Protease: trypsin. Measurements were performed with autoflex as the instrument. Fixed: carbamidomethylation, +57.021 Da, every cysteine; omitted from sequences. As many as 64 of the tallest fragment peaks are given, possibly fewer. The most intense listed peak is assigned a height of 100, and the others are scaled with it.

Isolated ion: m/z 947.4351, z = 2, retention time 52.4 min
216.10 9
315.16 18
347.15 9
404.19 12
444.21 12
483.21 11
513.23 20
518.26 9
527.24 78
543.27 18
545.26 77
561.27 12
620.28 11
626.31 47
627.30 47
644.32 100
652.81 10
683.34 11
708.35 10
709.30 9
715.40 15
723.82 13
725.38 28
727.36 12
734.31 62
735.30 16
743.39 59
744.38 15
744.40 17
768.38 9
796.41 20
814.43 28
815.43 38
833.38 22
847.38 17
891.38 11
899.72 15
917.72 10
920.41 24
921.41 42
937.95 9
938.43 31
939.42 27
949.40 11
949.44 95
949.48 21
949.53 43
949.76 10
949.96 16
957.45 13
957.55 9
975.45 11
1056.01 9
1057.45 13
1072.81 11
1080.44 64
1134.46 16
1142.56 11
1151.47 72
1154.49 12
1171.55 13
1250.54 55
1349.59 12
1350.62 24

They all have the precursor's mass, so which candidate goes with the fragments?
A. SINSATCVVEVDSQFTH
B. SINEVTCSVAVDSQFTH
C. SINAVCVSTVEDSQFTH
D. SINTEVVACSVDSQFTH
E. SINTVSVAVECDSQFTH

Which one? D, SINTEVVACSVDSQFTH. Matched b and y fragment ions: 5 for A, 10 for B, 5 for C, 14 for D and 4 for E.

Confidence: 0.95
Peak labels:
216.10 internal-NT
315.16 b3
404.19 y3
444.21 internal-NTEV
527.24 b5-H2O
545.26 b5
626.31 b6-H2O
627.30 b6-NH3
644.32 b6
715.40 a7
725.38 b7-H2O
734.31 y6
743.39 b7
796.41 b8-H2O
814.43 b8
833.38 y7
847.38 y15++
920.41 y8
938.43 p-H2O++
957.45 b9-NH3
1080.44 y9
1134.46 y10-NH3
1142.56 b11-H2O
1151.47 y10
1250.54 y11
1349.59 y12